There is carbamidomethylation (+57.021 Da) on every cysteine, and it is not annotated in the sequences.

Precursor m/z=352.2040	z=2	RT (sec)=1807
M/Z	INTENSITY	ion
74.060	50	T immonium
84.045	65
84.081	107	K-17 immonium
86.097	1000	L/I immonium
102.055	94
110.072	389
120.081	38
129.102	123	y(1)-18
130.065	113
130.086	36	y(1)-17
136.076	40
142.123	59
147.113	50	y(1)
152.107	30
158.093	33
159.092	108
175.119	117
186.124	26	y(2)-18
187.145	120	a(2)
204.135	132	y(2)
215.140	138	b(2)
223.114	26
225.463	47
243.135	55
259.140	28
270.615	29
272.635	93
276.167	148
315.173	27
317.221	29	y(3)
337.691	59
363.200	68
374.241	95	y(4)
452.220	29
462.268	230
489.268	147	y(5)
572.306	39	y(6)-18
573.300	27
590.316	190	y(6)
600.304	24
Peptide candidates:
1. LTN(+0.98)GLGK: 98%
PTMs: deamidation on N3 | Formula: C30H54N8O11 | Theoretical neutral mass: 702.3912 Da | Mass error: +3.2 ppm | Intensity explained: 54% | Cleavages seen: 6 of 6

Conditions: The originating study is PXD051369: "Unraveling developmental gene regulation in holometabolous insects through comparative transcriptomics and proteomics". Derived from Bombyx mori. Experimental condition: material: whole animal; time: pupa, day 3 post-pupation; stage: pupa. The protease here was trypsin. MS instrument: Orbitrap Exploris 480 | fragmentation: HCD.